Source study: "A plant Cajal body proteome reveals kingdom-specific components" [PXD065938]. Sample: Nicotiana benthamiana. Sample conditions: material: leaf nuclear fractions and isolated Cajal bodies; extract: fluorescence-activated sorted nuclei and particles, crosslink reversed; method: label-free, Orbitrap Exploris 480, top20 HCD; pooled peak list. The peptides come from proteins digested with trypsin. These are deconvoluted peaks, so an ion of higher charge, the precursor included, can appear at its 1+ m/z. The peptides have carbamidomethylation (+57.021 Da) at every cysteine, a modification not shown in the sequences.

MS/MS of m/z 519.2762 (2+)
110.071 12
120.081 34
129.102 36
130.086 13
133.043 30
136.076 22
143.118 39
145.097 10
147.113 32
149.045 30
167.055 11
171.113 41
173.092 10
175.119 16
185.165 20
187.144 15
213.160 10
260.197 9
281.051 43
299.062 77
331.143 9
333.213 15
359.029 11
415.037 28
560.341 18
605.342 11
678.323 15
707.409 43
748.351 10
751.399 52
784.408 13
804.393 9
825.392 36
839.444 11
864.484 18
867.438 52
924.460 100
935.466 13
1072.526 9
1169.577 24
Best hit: LGCFNLSVK (prob. 99%)
Calculated mass: 1036.5376 Da; Error: +0.3 ppm; Matched intensity: 46%; Backbone bonds with an ion: 6 of 8; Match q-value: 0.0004
Peak identities:
110.071 12 unknown
120.081 34 immonium F
129.102 36 y1-H2O
130.086 13 y1-NH3
133.043 30 immonium C(cam)
136.076 22 unknown
143.118 39 a2
145.097 10 unknown
147.113 32 y1
149.045 30 unknown
167.055 11 unknown
171.113 41 b2
173.092 10 unknown
175.119 16 unknown
185.165 20 unknown
187.144 15 unknown
213.160 10 unknown
260.197 9 unknown
281.051 43 unknown
299.062 77 unknown
331.143 9 b3
333.213 15 y3
359.029 11 unknown
415.037 28 unknown
560.341 18 y5
605.342 11 unknown
678.323 15 unknown
707.409 43 y6
748.351 10 unknown
751.399 52 unknown
784.408 13 unknown
804.393 9 unknown
825.392 36 unknown
839.444 11 unknown
864.484 18 unknown
867.438 52 y7
924.460 100 y8
935.466 13 unknown
1072.526 9 unknown
1169.577 24 unknown